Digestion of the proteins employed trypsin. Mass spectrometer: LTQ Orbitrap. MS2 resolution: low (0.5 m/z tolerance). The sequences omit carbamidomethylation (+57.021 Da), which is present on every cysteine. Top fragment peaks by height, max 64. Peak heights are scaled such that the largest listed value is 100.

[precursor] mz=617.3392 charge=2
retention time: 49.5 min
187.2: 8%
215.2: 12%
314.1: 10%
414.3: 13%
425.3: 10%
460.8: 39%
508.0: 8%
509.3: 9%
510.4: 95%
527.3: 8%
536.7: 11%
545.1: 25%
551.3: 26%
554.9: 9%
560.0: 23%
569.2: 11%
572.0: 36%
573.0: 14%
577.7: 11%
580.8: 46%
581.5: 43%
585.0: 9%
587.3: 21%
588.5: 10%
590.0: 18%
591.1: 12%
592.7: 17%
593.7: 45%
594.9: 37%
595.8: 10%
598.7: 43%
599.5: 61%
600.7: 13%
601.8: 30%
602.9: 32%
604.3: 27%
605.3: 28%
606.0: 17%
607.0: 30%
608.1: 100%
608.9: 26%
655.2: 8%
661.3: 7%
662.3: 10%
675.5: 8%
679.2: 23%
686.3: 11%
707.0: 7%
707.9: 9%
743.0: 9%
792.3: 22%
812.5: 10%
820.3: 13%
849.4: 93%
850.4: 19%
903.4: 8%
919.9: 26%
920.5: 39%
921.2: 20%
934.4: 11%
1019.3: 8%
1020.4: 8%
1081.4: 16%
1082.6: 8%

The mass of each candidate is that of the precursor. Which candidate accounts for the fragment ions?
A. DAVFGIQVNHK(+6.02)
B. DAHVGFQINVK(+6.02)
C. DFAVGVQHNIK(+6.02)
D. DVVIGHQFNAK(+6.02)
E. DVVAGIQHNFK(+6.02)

E
Matched b and y ions by option: 4 for A, 5 for B, 2 for C, 8 for D and 17 for E.

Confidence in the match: very strong, 99%
Peak labels: 187.2 (a2), 215.2 (b2), 314.1 (b3), 414.3 (y3), 425.3 (y7++), 460.8 (y8++), 510.4 (y9++), 527.3 (a6), 551.3 (y4), 560.0 (y10++), 608.1 (precursor-H2O++), 655.2 (a7), 661.3 (y5-H2O), 662.3 (y5-NH3), 679.2 (y5), 792.3 (y6), 820.3 (b8), 849.4 (y7), 850.4 (y7 isotope), 903.4 (y8-NH3), 920.5 (y8), 934.4 (b9), 1019.3 (y9), 1081.4 (b10), 1082.6 (b10 isotope)